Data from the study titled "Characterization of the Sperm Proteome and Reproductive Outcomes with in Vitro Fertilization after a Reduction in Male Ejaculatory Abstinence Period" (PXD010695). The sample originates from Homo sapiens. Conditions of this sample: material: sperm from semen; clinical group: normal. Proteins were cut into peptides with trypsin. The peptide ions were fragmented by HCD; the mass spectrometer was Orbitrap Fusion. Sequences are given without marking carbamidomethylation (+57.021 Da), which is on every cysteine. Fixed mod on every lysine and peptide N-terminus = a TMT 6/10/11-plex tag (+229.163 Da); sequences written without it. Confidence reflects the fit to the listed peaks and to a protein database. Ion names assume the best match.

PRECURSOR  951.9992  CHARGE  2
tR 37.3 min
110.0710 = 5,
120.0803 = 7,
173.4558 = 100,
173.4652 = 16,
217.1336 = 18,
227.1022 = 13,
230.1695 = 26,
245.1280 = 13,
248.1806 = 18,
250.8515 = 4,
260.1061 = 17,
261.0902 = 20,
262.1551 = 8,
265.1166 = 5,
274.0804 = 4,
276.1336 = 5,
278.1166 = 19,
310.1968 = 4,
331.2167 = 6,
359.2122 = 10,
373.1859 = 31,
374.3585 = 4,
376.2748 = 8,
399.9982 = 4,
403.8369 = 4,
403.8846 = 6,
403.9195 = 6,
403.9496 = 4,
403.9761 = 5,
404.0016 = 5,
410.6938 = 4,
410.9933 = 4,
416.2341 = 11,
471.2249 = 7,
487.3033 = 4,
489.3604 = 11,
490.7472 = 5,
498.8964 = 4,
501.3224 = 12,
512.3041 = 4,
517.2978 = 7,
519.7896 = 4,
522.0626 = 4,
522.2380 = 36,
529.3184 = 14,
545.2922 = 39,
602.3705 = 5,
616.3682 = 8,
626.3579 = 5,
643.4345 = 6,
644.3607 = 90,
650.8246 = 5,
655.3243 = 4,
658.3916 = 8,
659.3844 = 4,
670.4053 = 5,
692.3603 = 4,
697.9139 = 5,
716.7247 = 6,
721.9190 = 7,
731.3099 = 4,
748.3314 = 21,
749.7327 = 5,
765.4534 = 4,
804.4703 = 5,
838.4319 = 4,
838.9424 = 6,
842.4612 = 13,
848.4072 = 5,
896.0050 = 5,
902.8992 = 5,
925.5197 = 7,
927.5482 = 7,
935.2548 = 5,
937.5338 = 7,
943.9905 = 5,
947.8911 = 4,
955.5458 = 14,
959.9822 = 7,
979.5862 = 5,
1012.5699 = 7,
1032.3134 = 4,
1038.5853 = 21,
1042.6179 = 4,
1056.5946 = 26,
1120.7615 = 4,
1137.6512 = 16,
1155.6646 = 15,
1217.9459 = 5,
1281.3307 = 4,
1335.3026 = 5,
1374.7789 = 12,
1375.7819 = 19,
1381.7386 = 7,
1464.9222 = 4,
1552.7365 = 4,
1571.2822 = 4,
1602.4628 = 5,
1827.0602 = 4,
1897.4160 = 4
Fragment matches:
| m/z | ion |
|---|---|
| 278.1166 | y2 |
| 522.2380 | y4 |
| 748.3314 | y6 |
| 359.2122 | b1 |
| 545.2922 | b2 |
| 644.3607 | b3 |
| 842.4612 | b5 |
| 955.5458 | b6 |
| 1056.5946 | b7 |
| 1155.6646 | b8 |
| 260.1061 | y2-H2O |
| 261.0902 | y2-NH3 |
| 731.3099 | y6-NH3 |
| 937.5338 | b6-H2O |
| 1038.5853 | b7-H2O |
| 1137.6512 | b8-H2O |
| 331.2167 | a1 |
| 517.2978 | a2 |
| 616.3682 | a3 |
| 927.5482 | a6 |
| 373.1859 | internal PFQ |
| 471.2249 | internal PEPF |
| 512.3041 | internal PTITV |
| 120.0803 | Imm-F |
| 230.1695 | cleaved tag |
Best match: EWVPTITVPEPFQM - confident
Modified residues: only the fixed ones
Calculated mass: 1901.9800 Da
Error: +2.0 ppm
Bond coverage: 9 of 13
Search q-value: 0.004
Measured neutral mass: 1901.984 Da
Specificity: one end was not made by the enzyme